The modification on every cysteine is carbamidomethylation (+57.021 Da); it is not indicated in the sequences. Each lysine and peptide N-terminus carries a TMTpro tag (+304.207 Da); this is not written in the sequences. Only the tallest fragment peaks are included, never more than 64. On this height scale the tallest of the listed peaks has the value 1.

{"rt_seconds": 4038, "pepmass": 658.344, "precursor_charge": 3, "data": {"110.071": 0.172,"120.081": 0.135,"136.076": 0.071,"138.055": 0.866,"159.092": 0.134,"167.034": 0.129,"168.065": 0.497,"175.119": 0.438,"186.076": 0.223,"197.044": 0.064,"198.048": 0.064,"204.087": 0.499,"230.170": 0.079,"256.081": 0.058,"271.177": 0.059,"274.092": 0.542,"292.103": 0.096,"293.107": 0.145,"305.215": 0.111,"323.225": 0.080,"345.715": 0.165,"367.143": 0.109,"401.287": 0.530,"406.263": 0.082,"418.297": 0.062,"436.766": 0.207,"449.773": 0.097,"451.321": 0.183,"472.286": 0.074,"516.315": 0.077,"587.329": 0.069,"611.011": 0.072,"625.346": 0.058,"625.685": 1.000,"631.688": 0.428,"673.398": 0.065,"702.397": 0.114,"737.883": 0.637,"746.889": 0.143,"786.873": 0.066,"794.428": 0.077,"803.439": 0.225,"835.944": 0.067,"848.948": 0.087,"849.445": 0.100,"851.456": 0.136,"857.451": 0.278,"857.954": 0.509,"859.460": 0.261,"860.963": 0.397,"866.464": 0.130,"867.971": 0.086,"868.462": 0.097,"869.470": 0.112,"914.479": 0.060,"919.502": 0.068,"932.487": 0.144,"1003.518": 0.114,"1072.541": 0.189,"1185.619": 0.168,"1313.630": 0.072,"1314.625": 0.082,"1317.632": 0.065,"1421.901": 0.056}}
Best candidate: TQRLS(ph)AETWDLLR [confident, 99%]
Modifications: phosphorylation on S5
Formula: C77[13C]7H139N22[15N]2O28P
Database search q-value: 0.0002
Taxon: Homo sapiens
Annotated peaks:
175.12  y(1)+
401.29  y(3)+
516.32  y(4)+
702.40  y(5)+
803.44  y(6)+
932.49  y(7)+
1003.52  y(8)+
406.26  b(1)+
345.72  b(3)++
786.87  b(10)++
271.18  y(2)-NH3+
914.48  y(7)-H2O+
1072.54  y(9)-H3PO4+
1185.62  y(10)-H3PO4+
673.40  b(3)-NH3+
436.77  b(5)-H3PO4++
472.29  b(6)-H3PO4++
587.33  b(8)-H3PO4++
737.88  b(10)-H3PO4++
794.43  b(11)-H3PO4++
625.69  prec-H3PO4+++
159.09  immonium W
305.22  cleaved tag

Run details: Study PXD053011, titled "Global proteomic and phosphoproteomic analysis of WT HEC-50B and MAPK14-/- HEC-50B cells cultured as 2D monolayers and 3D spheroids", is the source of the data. The sample is from Homo sapiens. Sample details: strain: HEC-50B; material: cells; time: 12 days culture; extract: phosphopeptides (Fe-NTA enrichment); mixed conditions: wild type and MAPK14 knockout, 2D monolayer and 3D spheroid; fraction: 4. Protease used: trypsin. Instrument used: Orbitrap Exploris 480. Fragmentation used: HCD.